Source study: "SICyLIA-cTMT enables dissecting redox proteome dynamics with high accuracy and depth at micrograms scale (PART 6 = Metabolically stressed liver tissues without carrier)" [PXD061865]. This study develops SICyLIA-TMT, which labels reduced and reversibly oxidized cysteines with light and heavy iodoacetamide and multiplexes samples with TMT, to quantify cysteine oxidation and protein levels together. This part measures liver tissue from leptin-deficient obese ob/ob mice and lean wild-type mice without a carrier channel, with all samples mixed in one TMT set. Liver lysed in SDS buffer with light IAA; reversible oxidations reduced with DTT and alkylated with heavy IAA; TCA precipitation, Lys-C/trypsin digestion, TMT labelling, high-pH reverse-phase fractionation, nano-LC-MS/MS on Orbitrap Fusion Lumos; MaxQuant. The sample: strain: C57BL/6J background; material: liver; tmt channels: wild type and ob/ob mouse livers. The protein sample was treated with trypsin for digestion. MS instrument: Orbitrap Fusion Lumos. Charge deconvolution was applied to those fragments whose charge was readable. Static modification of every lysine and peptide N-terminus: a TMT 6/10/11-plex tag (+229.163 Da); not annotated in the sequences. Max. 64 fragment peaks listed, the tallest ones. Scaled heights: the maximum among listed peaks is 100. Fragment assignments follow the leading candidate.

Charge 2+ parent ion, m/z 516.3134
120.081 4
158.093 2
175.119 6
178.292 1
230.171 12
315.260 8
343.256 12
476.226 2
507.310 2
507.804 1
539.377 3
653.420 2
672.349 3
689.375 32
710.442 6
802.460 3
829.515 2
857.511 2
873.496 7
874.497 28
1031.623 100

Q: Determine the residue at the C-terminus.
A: Residue: arginine (R).

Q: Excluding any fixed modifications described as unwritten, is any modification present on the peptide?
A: None to report.

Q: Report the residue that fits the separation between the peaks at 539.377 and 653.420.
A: The observed gap, 114.043, agrees with the residue mass of asparagine (N), 114.043.

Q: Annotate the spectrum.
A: y1 175.119, y6 689.375, b1 343.256, b3 539.377, b4 653.420, b5 710.442, b6 857.511, y1-NH3 158.093, y4-NH3 476.226, y6-NH3 672.349, a1 315.260, a6 829.515, p-H2O²⁺ 507.310, p-NH3²⁺ 507.804, p 1031.623, F immonium 120.081, tag ion 230.171

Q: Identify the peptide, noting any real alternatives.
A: LPVNGFR [confident]

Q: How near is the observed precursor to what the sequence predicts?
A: The theoretical m/z is 516.3136, which gives an error of -0.4 ppm.